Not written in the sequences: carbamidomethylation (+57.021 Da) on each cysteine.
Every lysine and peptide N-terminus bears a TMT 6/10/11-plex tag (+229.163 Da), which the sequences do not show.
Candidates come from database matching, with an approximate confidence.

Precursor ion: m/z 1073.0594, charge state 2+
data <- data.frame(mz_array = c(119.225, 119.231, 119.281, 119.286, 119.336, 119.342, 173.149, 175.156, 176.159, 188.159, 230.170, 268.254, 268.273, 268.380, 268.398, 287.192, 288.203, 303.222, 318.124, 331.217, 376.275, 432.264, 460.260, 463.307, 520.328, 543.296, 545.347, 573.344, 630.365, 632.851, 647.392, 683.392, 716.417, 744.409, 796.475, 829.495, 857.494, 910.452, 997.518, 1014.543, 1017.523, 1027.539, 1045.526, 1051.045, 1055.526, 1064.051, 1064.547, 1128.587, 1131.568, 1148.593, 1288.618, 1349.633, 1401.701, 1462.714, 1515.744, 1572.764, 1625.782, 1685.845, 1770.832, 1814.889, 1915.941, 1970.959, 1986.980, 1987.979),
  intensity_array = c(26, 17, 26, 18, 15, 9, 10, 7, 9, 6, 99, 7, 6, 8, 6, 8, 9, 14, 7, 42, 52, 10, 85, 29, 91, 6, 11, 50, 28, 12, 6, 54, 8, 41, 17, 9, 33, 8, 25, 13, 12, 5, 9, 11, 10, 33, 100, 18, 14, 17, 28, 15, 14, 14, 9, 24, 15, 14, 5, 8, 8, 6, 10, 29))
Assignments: {"y1 +K": 376.28, "y2 +S": 463.31, "y3 +G": 520.33, "y4 +Y": 683.39, "y5 +L": 796.48, "y6 +W(diox)": 1014.54, "y7 +N": 1128.59, "y8 +C": 1288.62, "y9 +L": 1401.70, "y10 +N": 1515.74, "y11 +G": 1572.76, "y12 +L": 1685.85, "y13 +E": 1814.89, "b1 +T": 331.22, "b2 +E": 460.26, "b3 +L": 573.34, "b4 +G": 630.37, "b5 +N": 744.41, "b6 +L": 857.49, "b7 +C": 1017.52, "b8 +N": 1131.57, "b9 +W(diox)": 1349.63, "b10 +L": 1462.71, "b11 +Y": 1625.78, "y6-NH3": 997.52, "a1": 303.22, "a2": 432.26, "a3": 545.35, "a5": 716.42, "a6": 829.50, "precursor-H2O^2+": 1064.05, "precursor-NH3^2+": 1064.55, "tag ion": 230.17}
Candidate: TELGNLCNW(diox)LYGSK, probability 0.90
Precursor mass error: +3.0 ppm; Source protein: ParB/Sulfiredoxin domain-containing protein (E8L03_15305, A0ABX6NI30); Taxon: Oceanidesulfovibrio marinus; Observed mass: 2144.104 Da

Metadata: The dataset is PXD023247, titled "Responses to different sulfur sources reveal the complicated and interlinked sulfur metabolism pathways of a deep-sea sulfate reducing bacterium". organism=Oceanidesulfovibrio marinus. Enzymatic digestion was performed using trypsin. Measured on Q Exactive Plus (HCD).